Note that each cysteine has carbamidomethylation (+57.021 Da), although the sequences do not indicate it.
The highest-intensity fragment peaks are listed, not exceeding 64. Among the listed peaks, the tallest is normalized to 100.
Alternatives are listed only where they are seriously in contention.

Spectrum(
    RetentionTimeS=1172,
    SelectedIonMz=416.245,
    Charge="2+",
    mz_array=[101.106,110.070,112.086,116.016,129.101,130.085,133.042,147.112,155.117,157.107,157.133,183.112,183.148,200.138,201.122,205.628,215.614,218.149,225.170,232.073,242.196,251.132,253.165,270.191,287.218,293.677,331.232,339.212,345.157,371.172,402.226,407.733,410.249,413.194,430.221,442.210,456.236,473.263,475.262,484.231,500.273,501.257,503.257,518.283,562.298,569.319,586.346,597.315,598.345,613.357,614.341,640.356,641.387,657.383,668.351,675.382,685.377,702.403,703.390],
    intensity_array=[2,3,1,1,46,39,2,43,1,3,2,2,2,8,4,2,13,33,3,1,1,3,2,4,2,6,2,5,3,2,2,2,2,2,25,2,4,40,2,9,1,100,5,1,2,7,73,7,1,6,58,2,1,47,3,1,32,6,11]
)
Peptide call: RICAIAK (prob. 99%)
Mods: only the fixed ones | Source protein: Dihydroxy-acid dehydratase (ilvD, A5FEX8) | Location: 235-241 | Protein's organism: Flavobacterium johnsoniae | Order taken from the database: none
Assigned peaks: 147.11 y1 | 218.15 y2 | 331.23 y3 | 562.30 y5 | 675.38 y6 | 270.19 b2 | 430.22 b3 | 501.26 b4 | 251.13 b4^2 | 614.34 b5 | 685.38 b6 | 129.10 y1-H2O | 130.09 y1-NH3 | 200.14 y2-H2O | 201.12 y2-NH3 | 253.17 b2-NH3 | 413.19 b3-NH3 | 484.23 b4-NH3 | 597.32 b5-NH3 | 668.35 b6-NH3 | 242.20 a2 | 402.23 a3 | 473.26 a4 | 586.35 a5 | 657.38 a6 | 407.73 precursor-NH3^2 | 232.07 int(CA) | 345.16 int(ICA) | 101.11 immonium K | 112.09 immonium R-NH3 | 133.04 immonium C(cam)

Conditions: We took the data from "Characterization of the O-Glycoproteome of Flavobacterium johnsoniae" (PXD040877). The sample was sourced from Flavobacterium johnsoniae UW101. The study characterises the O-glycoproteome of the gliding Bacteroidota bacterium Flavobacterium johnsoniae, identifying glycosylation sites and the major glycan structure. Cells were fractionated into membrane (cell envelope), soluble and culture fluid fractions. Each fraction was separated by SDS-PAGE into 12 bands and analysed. Sample conditions: strain: UW101; material: soluble fraction; extract: SDS-PAGE gel bands, trypsin digest. Proteins were subjected to digestion with trypsin. Tandem mass spectra were obtained on Orbitrap Fusion Lumos.